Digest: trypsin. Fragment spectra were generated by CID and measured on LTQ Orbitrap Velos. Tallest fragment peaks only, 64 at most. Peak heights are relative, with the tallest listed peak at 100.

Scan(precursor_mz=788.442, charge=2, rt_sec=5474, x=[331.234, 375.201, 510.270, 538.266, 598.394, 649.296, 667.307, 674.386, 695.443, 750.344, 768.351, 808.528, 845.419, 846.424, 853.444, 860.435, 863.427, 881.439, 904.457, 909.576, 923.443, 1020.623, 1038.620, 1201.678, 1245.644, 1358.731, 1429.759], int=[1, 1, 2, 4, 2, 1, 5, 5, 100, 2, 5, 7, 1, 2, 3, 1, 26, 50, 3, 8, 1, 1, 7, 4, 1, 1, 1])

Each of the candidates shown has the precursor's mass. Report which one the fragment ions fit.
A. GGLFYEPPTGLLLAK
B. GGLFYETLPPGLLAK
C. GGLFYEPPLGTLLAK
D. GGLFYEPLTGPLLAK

Candidate B. Compare the matched b and y ions: 10 for A, 15 for B, 10 for C and 11 for D.

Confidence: 99%
Peak annotations: 331.234 (y(3)), 375.201 (b(4)), 510.270 (a(5)), 538.266 (b(5)), 598.394 (y(6)), 649.296 (b(6)-H2O), 667.307 (b(6)), 695.443 (y(7)), 750.344 (b(7)-H2O), 768.351 (b(7)), 808.528 (y(8)), 853.444 (a(8)), 863.427 (b(8)-H2O), 881.439 (b(8)), 909.576 (y(9)), 1038.620 (y(10)), 1201.678 (y(11)), 1245.644 (b(12)), 1358.731 (b(13)), 1429.759 (b(14))